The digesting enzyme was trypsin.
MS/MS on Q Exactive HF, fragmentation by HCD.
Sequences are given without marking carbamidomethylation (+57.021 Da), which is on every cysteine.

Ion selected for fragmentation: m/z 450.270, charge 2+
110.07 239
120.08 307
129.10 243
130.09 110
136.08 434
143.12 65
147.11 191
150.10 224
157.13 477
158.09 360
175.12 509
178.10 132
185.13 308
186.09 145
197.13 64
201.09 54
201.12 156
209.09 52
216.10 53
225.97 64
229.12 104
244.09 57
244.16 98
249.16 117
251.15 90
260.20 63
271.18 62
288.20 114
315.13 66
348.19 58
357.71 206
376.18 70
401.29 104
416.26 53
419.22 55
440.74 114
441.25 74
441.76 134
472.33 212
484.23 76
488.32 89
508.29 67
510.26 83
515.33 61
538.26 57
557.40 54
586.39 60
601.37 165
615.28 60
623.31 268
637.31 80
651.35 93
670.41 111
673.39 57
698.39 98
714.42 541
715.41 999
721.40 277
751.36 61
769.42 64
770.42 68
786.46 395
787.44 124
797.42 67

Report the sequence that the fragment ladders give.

The 2+ precursor ion, m/z 450.270, has neutral mass 898.525 Da.

The y-ion series, read from the C-terminus, with a start of 19.018 (water plus a proton):
y1 175.12: +156.10 = R
y2 288.20: +113.08 = L/I
y3 401.29: +113.09 = L/I
y4 472.33: +71.04 = A
y5 601.37: +129.04 = E
y6 715.41: +114.04 = N
y7 786.46: +71.05 = A
What is left from the last y ion to MH+: 113.07 = L/I

The matched sequence, LANEALLR, has a theoretical mass of 898.524 Da. Caveat: nothing in these steps tells L from I.

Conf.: 0.99
Peak annotations:
157.13  a2
158.09  y1-NH3
175.12  y1
185.13  b2
271.18  a3
288.20  y2
315.13  internal-ANE
401.29  y3
472.33  y4
601.37  y5
698.39  y6-NH3
715.41  y6
769.42  y7-NH3
786.46  y7